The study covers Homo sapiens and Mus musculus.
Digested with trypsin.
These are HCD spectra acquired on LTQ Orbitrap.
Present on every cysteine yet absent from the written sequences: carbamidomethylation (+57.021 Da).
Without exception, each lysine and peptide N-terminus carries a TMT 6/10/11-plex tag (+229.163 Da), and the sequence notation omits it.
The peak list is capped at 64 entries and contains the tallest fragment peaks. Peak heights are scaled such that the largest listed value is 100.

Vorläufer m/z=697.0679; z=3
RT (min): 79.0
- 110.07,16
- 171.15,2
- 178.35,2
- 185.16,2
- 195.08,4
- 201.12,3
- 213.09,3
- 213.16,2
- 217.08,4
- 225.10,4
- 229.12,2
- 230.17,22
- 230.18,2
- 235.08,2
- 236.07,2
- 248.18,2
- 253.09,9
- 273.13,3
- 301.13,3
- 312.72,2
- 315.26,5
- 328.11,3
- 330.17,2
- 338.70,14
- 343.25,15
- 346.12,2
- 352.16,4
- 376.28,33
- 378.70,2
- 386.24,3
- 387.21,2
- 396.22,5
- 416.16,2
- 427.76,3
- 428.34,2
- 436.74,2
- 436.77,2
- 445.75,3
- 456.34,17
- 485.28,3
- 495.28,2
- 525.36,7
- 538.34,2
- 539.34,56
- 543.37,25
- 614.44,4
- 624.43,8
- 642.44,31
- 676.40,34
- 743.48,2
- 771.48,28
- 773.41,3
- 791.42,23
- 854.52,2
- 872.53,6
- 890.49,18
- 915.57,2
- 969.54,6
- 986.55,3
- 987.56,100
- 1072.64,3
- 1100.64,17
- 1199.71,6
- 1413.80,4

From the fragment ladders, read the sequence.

The neutral mass calculated from the precursor m/z 697.0679 and charge 3+ is 2088.182 Da.

The y ladder begins at 19.018 (water plus a proton) and is read from the C-terminus:
y1 376.28: +357.26 = K(+229.16)
y2 539.34: +163.06 = Y
y3 676.40: +137.06 = H
y4 791.42: +115.02 = D
y5 890.49: +99.07 = V
Whole peptide (MH+) minus the last y ion: 1198.70 = a stretch of undetermined residues

b ladder as read from the N-terminus, with a proton (1.007) as the base:
b1 343.25: +342.24 = L/I with the terminal +229.16
b2 456.34: +113.09 = L/I
b3 543.37: +87.03 = S
b4 642.44: +99.07 = V
b5 771.48: +129.04 = E
b6 872.53: +101.05 = T
b7 987.56: +115.03 = D
b8 1100.64: +113.08 = L/I
b9 1199.71: +99.07 = V
b11 1413.80: +214.09 = possibly D + V
From the end of the b ladder to the whole peptide (MH+, less water): 657.38 = a stretch of undetermined residues

The matched sequence, LISVETDIVVDHYK, has a theoretical mass of 2088.187 Da. The mass differences alone cannot distinguish L from I.

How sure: confident, 99%
Matched peaks:
* 376.28 = y(1)
* 539.34 = y(2)
* 676.40 = y(3)
* 338.70 = y(3)^2
* 791.42 = y(4)
* 396.22 = y(4)^2
* 890.49 = y(5)
* 445.75 = y(5)^2
* 495.28 = y(6)^2
* 343.25 = b(1)
* 456.34 = b(2)
* 543.37 = b(3)
* 642.44 = b(4)
* 771.48 = b(5)
* 872.53 = b(6)
* 987.56 = b(7)
* 1100.64 = b(8)
* 1199.71 = b(9)
* 1413.80 = b(11)
* 773.41 = y(4)-H2O
* 387.21 = y(4)-H2O^2
* 436.74 = y(5)-H2O^2
* 525.36 = b(3)-H2O
* 624.43 = b(4)-H2O
* 854.52 = b(6)-H2O
* 969.54 = b(7)-H2O
* 315.26 = a(1)
* 428.34 = a(2)
* 614.44 = a(4)
* 743.48 = a(5)
* 1072.64 = a(8)
* 185.16 = internal IV-CO
* 201.12 = internal IS
* 213.16 = internal IV
* 217.08 = internal TD
* 225.10 = internal DH-CO
* 229.12 = internal VE
* 253.09 = internal DH
* 273.13 = internal HY-CO
* 301.13 = internal HY
* 328.11 = internal ETD-H2O
* 330.17 = internal VET
* 346.12 = internal ETD
* 352.16 = internal VDH
* 416.16 = internal DHY
* 110.07 = H immonium
* 230.17 = whole tag